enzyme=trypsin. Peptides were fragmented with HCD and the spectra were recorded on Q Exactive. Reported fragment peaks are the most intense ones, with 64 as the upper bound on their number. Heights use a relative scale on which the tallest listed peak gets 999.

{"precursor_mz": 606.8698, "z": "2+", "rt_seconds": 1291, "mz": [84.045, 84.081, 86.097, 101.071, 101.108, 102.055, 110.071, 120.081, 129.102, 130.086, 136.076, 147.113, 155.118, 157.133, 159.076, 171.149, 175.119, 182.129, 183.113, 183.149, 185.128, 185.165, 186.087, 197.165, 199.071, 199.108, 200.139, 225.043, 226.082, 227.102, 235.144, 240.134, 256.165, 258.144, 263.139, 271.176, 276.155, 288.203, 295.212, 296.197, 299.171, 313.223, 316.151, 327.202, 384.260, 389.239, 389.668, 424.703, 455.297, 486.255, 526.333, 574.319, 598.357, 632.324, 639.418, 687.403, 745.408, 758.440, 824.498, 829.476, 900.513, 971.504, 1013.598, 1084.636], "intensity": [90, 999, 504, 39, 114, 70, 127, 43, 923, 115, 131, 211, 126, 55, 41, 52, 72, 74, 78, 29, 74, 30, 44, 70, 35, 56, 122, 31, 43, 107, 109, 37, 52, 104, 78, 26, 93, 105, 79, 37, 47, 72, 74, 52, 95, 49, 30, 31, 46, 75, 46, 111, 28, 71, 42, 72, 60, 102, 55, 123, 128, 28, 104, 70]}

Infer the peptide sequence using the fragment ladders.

Given a precursor m/z of 606.8698 and a charge of 2+, the neutral mass equals 1211.725 Da.

y ions: C-terminus first, starting mass water plus a proton (19.018):
y1 147.113: +128.095 = K
y2 276.155: +129.042 = E
y3 389.239: +113.084 = L/I
y5 574.319: +185.080 = a mass that would fit A + N, or G + Q
y6 687.403: +113.084 = L/I
y7 758.440: +71.037 = A
y8 829.476: +71.036 = A
y9 900.513: +71.037 = A
y10 1013.598: +113.085 = L/I
y11 1084.636: +71.038 = A
The gap from the last y ion to the whole peptide (MH+) is 128.10, which corresponds to K

Reading from the N-terminal end, the b series starts at a proton (1.007):
b2 200.139: +199.132 = a mass that would fit A + K
b3 313.223: +113.084 = L/I
b4 384.260: +71.037 = A
b5 455.297: +71.037 = A
b6 526.333: +71.036 = A
b7 639.418: +113.085 = L/I
b9 824.498: +185.080 = a mass that would fit A + N, or G + Q
How far from the last b ion to MH+ minus water? 370.22 = an open gap

Putting the steps together: KALAAAL<185.080>LEK. This is not a full sequence. I and L are not distinguished.

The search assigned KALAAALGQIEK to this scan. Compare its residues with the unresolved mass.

Gap 185.080 -> GQ (185.080)
The peptide's calculated mass is 1211.724 Da.

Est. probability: 99%
Annotated peaks: 84.045 [immonium E-18], 84.081 [immonium K-17], 86.097 [immonium L/I], 101.071 [immonium Q], 101.108 [a1], 102.055 [immonium E], 129.102 [y1-18], 130.086 [y1-17], 147.113 [y1], 182.129 [b2-18], 183.113 [b2-17], 200.139 [b2], 256.165 [internal ALA], 258.144 [y2-18], 276.155 [y2], 295.212 [b3-18], 296.197 [b3-17], 299.171 [internal LGQ], 313.223 [b3], 327.202 [internal ALAA], 384.260 [b4], 389.239 [y3], 455.297 [b5], 526.333 [b6], 574.319 [y5], 598.357 [prec-17(2+)], 639.418 [b7], 687.403 [y6], 758.440 [y7], 824.498 [b9], 829.476 [y8], 900.513 [y9], 1013.598 [y10], 1084.636 [y11]